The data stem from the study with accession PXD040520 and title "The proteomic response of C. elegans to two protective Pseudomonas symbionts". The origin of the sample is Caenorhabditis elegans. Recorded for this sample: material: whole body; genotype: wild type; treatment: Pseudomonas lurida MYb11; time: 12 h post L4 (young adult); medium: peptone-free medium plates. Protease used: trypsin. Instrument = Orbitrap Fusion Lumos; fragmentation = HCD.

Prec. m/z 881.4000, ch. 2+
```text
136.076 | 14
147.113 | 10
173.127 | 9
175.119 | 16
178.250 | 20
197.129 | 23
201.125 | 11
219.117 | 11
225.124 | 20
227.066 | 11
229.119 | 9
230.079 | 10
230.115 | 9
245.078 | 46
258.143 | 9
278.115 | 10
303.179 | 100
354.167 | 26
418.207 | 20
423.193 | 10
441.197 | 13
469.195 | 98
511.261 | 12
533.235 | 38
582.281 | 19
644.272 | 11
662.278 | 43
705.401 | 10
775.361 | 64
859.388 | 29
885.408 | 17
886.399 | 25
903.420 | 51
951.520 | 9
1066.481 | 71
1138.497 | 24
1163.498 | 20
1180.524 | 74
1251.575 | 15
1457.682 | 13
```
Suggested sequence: [Gln->pyro-Glu]-QIEDLNYQLEDDQR 0.60; [Gln->pyro-Glu]-QLEDLNYQLEDDQR 0.40
Leucine and isoleucine cannot be told apart here.
Peak annotations (first sequence):
imm Y	136.076
y1+	175.119
a2+	197.129
internal DL-CO	201.125
b2+	225.124
internal ED-H2O	227.066
internal DL	229.119
internal ED	245.078
internal NY	278.115
y2+	303.179
b3+	354.167
y3+	418.207
a4+	441.197
b4+	469.195
y4+	533.235
b5+	582.281
y5-H2O+	644.272
y5+	662.278
y6+	775.361
b7+	859.388
y7-H2O+	885.408
y7-NH3+	886.399
y7+	903.420
y8+	1066.481
y9-NH3+	1163.498
y9+	1180.524